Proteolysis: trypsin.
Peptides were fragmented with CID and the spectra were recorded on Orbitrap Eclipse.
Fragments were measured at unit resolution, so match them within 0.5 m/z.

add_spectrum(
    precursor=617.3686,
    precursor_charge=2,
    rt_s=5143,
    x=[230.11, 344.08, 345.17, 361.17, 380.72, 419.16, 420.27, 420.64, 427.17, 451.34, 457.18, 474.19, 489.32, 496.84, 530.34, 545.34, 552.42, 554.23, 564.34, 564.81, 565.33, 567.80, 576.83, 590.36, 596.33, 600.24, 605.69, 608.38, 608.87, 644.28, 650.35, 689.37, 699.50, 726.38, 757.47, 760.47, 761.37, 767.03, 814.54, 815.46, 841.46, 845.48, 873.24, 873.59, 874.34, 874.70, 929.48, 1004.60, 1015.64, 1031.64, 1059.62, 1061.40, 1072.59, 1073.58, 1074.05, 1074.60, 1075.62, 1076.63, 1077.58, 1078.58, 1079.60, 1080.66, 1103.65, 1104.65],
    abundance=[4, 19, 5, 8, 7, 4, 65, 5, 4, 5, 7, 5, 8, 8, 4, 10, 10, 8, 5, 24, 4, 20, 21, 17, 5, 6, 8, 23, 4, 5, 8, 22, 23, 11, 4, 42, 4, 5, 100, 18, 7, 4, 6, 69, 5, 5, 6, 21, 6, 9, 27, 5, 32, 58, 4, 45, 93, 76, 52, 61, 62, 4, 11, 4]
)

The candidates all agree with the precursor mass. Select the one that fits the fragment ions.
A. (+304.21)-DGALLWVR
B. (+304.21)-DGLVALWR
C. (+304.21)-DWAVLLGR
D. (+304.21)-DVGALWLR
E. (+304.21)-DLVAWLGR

Chosen: B ((+304.21)-DGLVALWR). Ion types: b and y; matched: 5 for A, 12 for B, 5 for C, 6 for D and 4 for E.

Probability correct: 0.99
Marked peaks:
y2 361.17
b1 420.27
y3-17 457.18
y3 474.19
y4 545.34
b3 590.36
precursor-18(2+) 608.38
b4 689.37
y6 757.47
b5 760.47
b5+i 761.37
y7 814.54
y7+i 815.46
b6 873.59
a7 1031.64
b7 1059.62